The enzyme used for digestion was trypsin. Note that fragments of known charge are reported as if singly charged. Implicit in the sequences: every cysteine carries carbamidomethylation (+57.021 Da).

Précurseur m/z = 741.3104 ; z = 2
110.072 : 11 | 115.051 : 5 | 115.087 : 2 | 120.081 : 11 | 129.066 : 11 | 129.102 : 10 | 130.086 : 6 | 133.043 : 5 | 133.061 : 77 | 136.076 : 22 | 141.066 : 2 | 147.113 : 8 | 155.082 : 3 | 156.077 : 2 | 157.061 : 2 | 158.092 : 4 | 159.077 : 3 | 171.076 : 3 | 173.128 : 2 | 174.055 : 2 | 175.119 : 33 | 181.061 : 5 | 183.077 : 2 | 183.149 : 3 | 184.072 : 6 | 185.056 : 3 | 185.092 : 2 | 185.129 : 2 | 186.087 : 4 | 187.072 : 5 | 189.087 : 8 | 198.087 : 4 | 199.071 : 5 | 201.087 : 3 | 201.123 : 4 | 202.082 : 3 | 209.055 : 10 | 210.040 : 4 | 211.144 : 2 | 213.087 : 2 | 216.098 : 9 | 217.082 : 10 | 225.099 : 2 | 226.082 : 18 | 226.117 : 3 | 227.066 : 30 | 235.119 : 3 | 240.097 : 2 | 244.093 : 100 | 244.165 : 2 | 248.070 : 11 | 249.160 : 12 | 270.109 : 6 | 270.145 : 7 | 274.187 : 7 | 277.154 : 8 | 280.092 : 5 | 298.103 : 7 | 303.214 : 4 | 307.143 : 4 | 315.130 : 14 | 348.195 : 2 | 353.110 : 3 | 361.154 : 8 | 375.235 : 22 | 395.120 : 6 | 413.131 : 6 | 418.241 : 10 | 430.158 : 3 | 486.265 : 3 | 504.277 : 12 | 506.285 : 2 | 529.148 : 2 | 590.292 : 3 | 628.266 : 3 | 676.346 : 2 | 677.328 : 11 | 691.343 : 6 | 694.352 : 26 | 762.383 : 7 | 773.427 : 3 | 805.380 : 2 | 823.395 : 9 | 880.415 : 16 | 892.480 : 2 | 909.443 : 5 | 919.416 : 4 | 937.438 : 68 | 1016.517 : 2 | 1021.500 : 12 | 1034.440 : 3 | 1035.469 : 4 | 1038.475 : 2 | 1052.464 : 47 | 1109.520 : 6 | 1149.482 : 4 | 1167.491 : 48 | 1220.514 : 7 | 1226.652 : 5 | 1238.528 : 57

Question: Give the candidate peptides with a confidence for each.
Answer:
#1 DQADDGGEW[+3.9949]ETVR, 0.90

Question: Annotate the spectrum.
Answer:
175.119,y1 +R
274.187,y2 +V
375.235,y3 +T
504.277,y4 +E
694.352,y5 +W[+3.9949]
823.395,y6 +E
880.415,y7 +G
937.438,y8 +G
1052.464,y9 +D
1167.491,y10 +D
1238.528,y11 +A
244.093,b2 +DQ
315.130,b3 +A
430.158,b4 +D
158.092,y1-NH3
486.265,y4-H2O
676.346,y5-H2O
677.328,y5-NH3
805.380,y6-H2O
1149.482,y10-H2O
1220.514,y11-H2O
226.082,b2-H2O
227.066,b2-NH3
298.103,b3-NH3
413.131,b4-NH3
216.098,a2
115.051,internal GG
159.077,internal AD-CO
173.128,internal TV-CO
187.072,internal AD
201.123,internal TV

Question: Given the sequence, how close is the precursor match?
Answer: With a calculated m/z of 741.3106, the error comes to -0.3 ppm.

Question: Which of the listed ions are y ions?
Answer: y1, y2, y3, y4, y5, y6, y7, y8, y9, y10 and y11.

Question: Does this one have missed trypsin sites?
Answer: None were missed.